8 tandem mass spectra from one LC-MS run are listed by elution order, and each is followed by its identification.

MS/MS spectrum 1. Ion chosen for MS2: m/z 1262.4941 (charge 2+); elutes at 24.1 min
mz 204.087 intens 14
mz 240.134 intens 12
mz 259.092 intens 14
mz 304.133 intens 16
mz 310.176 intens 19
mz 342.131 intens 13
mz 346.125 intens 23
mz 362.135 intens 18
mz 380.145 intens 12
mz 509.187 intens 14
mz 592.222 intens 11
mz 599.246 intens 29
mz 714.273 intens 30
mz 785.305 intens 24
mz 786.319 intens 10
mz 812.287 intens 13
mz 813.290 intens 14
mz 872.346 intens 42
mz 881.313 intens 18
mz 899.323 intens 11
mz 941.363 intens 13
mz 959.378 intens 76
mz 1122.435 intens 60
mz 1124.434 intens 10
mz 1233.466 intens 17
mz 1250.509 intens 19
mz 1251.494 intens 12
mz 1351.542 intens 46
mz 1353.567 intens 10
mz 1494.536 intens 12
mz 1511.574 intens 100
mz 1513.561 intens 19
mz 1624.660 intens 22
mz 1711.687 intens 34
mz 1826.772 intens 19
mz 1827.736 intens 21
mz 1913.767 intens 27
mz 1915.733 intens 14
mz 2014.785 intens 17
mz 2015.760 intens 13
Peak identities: 310.176: y2 +KY; 599.246: y4 +C(+57.02)E; 714.273: y5 +D; 785.305: y6 +A; 872.346: y7 +S; 959.378: y8 +S; 1122.435: y9 +Y; 1250.509: y10 +Q; 1351.542: y11 +T; 1511.574: y12 +C(+57.02); 1624.660: y13 +I; 1711.687: y14 +S; 1913.767: y16 +SD; 2014.785: y17 +T; 380.145: b3 +YSE; 509.187: b4 +E; 812.287: b7 +TSD; 899.323: b8 +S; 941.363: y8-H2O; 1233.466: y10-NH3; 1494.536: y12-NH3; 362.135: b3-H2O; 592.222: b5-H2O; 881.313: b8-H2O; 259.092: int. EE; 346.125: int. SEE; 813.290: b7 13C
Suggested sequence: YSEETSDSIC(+57.02)TQYSSADC(+57.02)EKY with an M+1 precursor
Estimated probability: 99%
Modifications: carbamidomethylation on C10 and carbamidomethylation on C18

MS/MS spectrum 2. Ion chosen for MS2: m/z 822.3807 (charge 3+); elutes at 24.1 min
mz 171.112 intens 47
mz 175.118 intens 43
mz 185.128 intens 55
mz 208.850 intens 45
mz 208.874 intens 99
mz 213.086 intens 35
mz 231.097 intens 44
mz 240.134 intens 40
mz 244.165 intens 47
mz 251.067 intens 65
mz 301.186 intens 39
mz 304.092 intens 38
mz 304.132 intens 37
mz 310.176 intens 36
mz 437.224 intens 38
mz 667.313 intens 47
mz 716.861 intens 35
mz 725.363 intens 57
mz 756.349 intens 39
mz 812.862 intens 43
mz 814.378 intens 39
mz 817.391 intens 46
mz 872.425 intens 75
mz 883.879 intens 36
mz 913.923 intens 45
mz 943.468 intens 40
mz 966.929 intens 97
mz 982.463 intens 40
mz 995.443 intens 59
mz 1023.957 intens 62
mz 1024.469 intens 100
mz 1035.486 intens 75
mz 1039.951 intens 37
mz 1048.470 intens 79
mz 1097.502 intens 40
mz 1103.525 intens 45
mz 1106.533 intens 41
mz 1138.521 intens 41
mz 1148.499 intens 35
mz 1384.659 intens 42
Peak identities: 175.118: y1 +R; 725.363: y6; 872.425: y7 +F; 1035.486: y8 +Y; 1106.533: y9 +A; 982.463: y16++; 1103.525: y18++ +LE; 231.097: a2
Suggested sequence: EELEARDEEEQAYFANEHVR with an M+1 precursor
Estimated probability: 85%
Modifications: none

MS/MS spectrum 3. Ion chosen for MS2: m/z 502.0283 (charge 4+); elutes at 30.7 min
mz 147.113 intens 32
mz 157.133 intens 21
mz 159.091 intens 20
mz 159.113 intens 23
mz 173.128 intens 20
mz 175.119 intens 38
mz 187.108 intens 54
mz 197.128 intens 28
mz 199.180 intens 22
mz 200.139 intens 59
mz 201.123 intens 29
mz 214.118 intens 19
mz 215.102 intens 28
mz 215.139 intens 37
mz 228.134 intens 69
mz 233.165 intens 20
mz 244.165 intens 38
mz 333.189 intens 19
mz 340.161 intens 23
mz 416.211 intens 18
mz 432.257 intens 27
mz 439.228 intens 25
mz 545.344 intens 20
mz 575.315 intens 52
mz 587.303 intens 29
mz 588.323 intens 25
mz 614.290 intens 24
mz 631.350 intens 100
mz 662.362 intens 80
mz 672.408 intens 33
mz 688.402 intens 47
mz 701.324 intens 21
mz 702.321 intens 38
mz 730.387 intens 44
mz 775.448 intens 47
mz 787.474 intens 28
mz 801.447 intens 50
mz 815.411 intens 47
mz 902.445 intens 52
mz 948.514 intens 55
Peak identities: 147.113: y1 +K; 244.165: y2 +P; 672.408: y6; 801.447: y7 +E; 948.514: y8 +F; 588.323: y10++ +NL; 730.387: b7; 614.290: b6-NH3; 340.161: int. PAGN; 439.228: int. PAGNV
Suggested sequence: YKPAGNVVNLFESNVKPK with an M+1 precursor
Estimated probability: 90%
Modifications: none

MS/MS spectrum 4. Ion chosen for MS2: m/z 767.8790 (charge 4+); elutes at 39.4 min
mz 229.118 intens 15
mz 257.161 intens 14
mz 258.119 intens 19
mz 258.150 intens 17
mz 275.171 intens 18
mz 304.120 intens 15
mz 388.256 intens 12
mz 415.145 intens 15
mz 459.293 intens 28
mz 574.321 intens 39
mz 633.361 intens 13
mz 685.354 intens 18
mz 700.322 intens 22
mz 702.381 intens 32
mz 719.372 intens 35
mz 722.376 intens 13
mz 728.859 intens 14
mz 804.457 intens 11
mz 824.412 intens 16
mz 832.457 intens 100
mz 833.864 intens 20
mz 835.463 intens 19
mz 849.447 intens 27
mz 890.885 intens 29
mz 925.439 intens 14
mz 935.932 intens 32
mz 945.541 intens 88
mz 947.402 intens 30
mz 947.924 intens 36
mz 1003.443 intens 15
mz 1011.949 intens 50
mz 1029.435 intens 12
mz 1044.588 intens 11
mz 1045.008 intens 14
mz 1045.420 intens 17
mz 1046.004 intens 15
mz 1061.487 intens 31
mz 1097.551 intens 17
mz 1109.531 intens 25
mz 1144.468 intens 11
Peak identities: 275.171: y2 +QK; 388.256: y3 +L; 459.293: y4 +A; 574.321: y5 +D; 702.381: y6 +Q; 849.447: y7 +F; 890.885: y15++; 1011.949: y17++ +EL; 1061.487: y18++ +V; 719.372: b7; 832.457: b8 +L; 945.541: b9 +L; 1045.008: b19++; 1109.531: b20++ +E; 257.161: y2-H2O; 685.354: y6-NH3; 1003.443: y17-NH3++; 804.457: a8; 229.118: int. VE
Suggested sequence: AAGLKDYLLVELDERDDGDEFQDALQK with an M+2 precursor
Estimated probability: 90%
Modifications: none

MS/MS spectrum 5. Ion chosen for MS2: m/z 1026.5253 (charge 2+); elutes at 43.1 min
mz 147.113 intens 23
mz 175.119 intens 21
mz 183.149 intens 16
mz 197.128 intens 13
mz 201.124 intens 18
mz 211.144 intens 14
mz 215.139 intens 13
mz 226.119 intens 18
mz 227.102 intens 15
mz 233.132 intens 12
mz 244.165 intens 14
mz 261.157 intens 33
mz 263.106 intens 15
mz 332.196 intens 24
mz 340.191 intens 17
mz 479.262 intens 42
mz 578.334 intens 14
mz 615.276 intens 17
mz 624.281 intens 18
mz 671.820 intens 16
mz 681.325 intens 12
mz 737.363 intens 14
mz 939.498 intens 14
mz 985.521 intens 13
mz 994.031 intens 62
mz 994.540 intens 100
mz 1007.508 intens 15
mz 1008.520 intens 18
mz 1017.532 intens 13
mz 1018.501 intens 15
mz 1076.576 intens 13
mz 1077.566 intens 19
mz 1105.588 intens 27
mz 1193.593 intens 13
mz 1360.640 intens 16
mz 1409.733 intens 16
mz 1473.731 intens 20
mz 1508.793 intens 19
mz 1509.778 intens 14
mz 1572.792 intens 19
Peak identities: 147.113: y1 +K; 261.157: y2 +N; 332.196: y3 +A; 479.262: y4 +F; 578.334: y5 +V; 624.281: b11++; 1360.640: b12 +L; 1473.731: b13 +L; 737.363: b13++; 1572.792: b14 +V; 197.128: b2-CH4SO; 615.276: b11-H2O++; 671.820: b12-H2O++; 1409.733: b13-CH4SO; 1508.793: b14-CH4SO; 233.132: a2; 994.031: parent-CH4SO++; 1017.532: parent-NH3++; 994.540: parent-CH4SO++ 13C
Suggested sequence: M(+15.99)LGEDELRDATLLVFANK with an M+1 precursor
Estimated probability: 90%
Modifications: oxidation on M1

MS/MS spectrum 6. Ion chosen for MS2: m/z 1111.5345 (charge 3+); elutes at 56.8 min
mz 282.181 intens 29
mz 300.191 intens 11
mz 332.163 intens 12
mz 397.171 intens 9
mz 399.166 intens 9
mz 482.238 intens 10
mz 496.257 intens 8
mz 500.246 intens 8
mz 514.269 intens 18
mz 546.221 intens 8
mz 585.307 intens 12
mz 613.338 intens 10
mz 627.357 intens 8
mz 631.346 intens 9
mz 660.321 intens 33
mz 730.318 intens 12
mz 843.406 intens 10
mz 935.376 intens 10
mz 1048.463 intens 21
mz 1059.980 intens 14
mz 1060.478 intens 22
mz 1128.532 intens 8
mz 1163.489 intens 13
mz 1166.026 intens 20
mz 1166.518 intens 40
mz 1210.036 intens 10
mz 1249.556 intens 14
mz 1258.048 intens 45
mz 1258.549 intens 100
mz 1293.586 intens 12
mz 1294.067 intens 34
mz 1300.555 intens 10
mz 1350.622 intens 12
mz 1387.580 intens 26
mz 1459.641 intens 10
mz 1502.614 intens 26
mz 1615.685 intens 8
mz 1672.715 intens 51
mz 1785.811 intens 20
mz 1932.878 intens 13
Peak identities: 660.321: y5; 935.376: y7 +C(+57.02)D; 1048.463: y8 +L; 1163.489: y9 +D; 1300.555: y10 +H; 1387.580: y11 +S; 1502.614: y12 +D; 1615.685: y13 +I; 1672.715: y14 +G; 1785.811: y15 +I; 1932.878: y16 +F; 1059.980: y17++ +W; 1166.026: y19++ +PD; 1258.048: y21++ +PS; 1293.586: y22++ +A; 300.191: b3 +VSL; 631.346: b6 +ISM; 1249.556: y21-NH3++; 282.181: b3-H2O; 613.338: b6-H2O; 332.163: int. ISM; 397.171: int. PSPD; 399.166: int. PDW; 730.318: int. PSPDWF; 1060.478: y17++ 13C; 1258.549: y21++ 13C
Suggested sequence: VSLISMLAPSPDWFIGIDSHDLC(+57.02)DNGQWR with an M+3 precursor
Estimated probability: 99%
Modifications: carbamidomethylation on C23

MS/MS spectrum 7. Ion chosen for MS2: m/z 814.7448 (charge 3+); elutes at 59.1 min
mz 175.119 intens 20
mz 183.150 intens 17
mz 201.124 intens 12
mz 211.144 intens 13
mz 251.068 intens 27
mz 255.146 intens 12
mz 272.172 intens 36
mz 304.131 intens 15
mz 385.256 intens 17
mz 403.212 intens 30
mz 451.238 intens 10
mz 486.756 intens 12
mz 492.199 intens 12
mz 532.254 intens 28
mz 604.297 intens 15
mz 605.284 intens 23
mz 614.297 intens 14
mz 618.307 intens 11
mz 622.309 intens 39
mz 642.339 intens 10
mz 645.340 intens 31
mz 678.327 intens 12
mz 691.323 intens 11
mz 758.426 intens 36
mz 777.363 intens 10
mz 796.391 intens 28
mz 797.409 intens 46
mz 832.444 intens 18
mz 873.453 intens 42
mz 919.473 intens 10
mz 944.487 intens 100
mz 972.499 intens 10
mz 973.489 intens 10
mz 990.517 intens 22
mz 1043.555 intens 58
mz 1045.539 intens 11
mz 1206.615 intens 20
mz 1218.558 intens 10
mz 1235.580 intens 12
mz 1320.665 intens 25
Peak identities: 175.119: y1 +R; 272.172: y2 +P; 403.212: y3 +M; 532.254: y4 +E; 645.340: y5 +L; 758.426: y6 +L; 873.453: y7 +D; 944.487: y8 +A; 1043.555: y9 +V; 1206.615: y10 +Y; 1320.665: y11 +N; 622.309: b5; 832.444: b7 +PI; 919.473: b8 +S; 990.517: b9 +A; 618.307: b11++ +MN; 255.146: y2-NH3; 796.391: y14-H2O++; 492.199: b4-NH3; 604.297: b5-H2O; 605.284: b5-NH3; 451.238: b8-H2O++; 972.499: b9-H2O; 973.489: b9-NH3; 486.756: b9-H2O++; 1218.558: b11-NH3; 691.323: b12-NH3++; 183.150: int. LP-CO; 201.124: int. IS; 211.144: int. LP; 614.297: int. PISAMN
Suggested sequence: QHGWLPISAMNYVADLLEMPR with an M+1 precursor
Estimated probability: 99%
Modifications: none

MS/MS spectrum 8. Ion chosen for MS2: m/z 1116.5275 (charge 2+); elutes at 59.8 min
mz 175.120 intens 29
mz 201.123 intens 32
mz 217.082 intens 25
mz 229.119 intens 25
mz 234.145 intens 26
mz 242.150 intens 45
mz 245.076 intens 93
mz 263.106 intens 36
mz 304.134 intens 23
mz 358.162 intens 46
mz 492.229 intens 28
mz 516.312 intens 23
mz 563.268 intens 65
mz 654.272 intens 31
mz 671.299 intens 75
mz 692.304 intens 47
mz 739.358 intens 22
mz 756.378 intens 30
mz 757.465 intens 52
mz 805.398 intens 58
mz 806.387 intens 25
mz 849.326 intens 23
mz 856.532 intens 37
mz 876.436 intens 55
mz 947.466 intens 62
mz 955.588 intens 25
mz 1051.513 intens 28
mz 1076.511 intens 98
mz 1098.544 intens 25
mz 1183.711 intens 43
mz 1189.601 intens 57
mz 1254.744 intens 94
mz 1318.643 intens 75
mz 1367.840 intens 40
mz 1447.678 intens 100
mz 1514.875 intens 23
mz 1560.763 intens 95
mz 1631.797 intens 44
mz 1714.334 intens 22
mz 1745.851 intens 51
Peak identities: 234.145: y2 +SK; 492.229: y4 +EE; 563.268: y5 +A; 692.304: y6 +E; 805.398: y7 +L; 876.436: y8 +A; 947.466: y9 +A; 1076.511: y10 +E; 1189.601: y11 +I; 1318.643: y12 +E; 1447.678: y13 +E; 1560.763: y14 +L; 1631.797: y15 +A; 1745.851: y16 +N; 245.076: b2 +DE; 358.162: b3 +L; 671.299: b6 +QNA; 654.272: b6-NH3; 217.082: a2; 242.150: int. LQ
Suggested sequence: DELQNALEEIEAALEAEESK with an M+1 precursor
Estimated probability: 99%
Modifications: none

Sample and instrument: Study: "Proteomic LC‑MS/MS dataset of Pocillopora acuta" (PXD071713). The sample was sourced from Pocillopora acuta. The sample: material: whole larvae (pool of 10); time: stage 4 settler. Proteins were subjected to digestion with trypsin. Fragmentation was carried out by HCD, with Q Exactive HF as the instrument.